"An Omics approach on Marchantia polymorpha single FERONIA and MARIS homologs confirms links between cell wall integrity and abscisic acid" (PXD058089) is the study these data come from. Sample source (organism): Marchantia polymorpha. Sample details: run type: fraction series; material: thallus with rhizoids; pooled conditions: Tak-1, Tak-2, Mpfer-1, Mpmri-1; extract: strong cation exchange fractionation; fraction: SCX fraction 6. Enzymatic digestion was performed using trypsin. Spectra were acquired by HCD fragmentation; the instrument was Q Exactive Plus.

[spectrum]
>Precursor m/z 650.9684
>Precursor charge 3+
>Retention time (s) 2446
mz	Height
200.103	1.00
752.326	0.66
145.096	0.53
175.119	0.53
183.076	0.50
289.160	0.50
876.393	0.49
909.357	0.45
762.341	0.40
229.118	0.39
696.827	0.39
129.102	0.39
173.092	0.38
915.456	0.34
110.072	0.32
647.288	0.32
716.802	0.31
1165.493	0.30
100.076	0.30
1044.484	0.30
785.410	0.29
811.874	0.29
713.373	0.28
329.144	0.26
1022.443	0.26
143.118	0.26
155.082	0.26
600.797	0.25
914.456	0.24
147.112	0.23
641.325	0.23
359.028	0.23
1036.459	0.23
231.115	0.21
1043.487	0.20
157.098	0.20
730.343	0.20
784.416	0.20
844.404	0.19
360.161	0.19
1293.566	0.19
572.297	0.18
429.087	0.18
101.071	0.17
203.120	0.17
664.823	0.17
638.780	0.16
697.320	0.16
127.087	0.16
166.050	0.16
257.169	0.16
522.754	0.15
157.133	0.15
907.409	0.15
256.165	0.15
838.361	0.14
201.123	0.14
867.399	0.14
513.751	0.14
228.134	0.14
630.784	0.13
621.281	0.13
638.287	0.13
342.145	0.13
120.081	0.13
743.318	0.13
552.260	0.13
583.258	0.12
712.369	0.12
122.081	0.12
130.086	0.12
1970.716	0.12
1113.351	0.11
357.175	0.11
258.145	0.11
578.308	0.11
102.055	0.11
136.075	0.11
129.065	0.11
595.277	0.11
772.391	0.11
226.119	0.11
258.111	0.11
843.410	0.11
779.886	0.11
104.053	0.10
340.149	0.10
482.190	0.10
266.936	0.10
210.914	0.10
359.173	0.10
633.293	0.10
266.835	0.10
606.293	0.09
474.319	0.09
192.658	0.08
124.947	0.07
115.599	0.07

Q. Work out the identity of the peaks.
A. 175.12 y1 +R | 578.31 y4 +M(+15.99)QK | 907.41 y7 +AEE | 1036.46 y8 +E | 1165.49 y9 +E | 583.26 y9^2 | 1293.57 y10 +Q | 647.29 y10^2 | 696.83 y11^2 +V | 762.34 y12^2 +M | 811.87 y13^2 +V | 876.39 y14^2 +E | 200.10 b2 +AQ | 329.14 b3 +E | 1044.48 b9 | 772.39 y6-CH4SO | 638.29 y10-H2O^2 | 638.78 y10-NH3^2 | 664.82 y11-CH4SO^2 | 730.34 y12-CH4SO^2 | 867.40 y14-H2O^2 | 183.08 b2-NH3 | 357.18 internal QEV | 359.17 internal MVQ | 101.07 imm. Q | 102.06 imm. E | 104.05 imm. M

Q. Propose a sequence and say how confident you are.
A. {"AQEVMVQEEAEEM(+15.99)QKR": "99%"}

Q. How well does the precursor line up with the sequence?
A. Expected m/z 650.9680; deviation +0.6 ppm.

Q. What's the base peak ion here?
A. You are looking at b2 at m/z 200.103, which corresponds to the first 2 residues (AQ), charge 1+.

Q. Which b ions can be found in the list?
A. b2, b3 and b9.